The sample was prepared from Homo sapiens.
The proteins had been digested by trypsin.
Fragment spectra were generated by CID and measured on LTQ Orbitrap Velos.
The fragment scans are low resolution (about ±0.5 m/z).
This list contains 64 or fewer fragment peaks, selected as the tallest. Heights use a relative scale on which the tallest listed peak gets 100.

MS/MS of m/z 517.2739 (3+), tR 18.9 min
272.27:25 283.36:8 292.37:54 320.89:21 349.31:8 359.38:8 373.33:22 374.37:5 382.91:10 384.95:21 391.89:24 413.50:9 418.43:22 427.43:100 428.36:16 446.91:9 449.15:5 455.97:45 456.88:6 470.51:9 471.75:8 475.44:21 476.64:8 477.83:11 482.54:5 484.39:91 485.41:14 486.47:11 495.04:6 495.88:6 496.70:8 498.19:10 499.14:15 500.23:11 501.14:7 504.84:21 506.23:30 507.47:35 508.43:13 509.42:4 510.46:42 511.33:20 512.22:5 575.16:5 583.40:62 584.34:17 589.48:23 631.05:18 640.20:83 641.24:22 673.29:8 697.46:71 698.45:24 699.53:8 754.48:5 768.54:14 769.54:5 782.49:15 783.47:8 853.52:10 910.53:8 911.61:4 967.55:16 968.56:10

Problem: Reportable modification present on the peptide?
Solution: No modifications to list.

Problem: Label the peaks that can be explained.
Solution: 272.27: y2, 373.33: y3, 583.40: y5, 292.37: y5^2+, 320.89: y6^2+, 697.46: y7, 349.31: y7^2+, 768.54: y8, 384.95: y8^2+, 477.83: y10^2+, 782.49: b8, 391.89: b8^2+, 853.52: b9, 427.43: b9^2+, 910.53: b10, 455.97: b10^2+, 967.55: b11, 484.39: b11^2+, 589.48: b13^2+, 640.20: b14^2+, 382.91: b8-H2O^2+, 418.43: b9-H2O^2+, 446.91: b10-H2O^2+, 475.44: b11-H2O^2+, 631.05: b14-H2O^2+, 374.37: y3 M+1, 584.34: y5 M+1, 698.45: y7 M+1, 769.54: y8 M+1, 783.47: b8 M+1, 911.61: b10 M+1, 968.56: b11 M+1

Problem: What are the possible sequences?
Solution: VRGEGPGEAGGPLTPR (confident, 99%)

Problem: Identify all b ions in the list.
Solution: b8, b9, b10, b11, b13 and b14.

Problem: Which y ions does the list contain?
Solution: y2, y3, y5, y6, y7, y8 and y10.

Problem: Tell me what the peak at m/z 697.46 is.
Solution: Ion: y7. m/z: 697.46. Corresponds to the last 7 residues (GGPLTPR), charge 1+.

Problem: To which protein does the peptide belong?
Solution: ETS domain-containing transcription factor ERF (ERF, P50548), residues 513 to 528.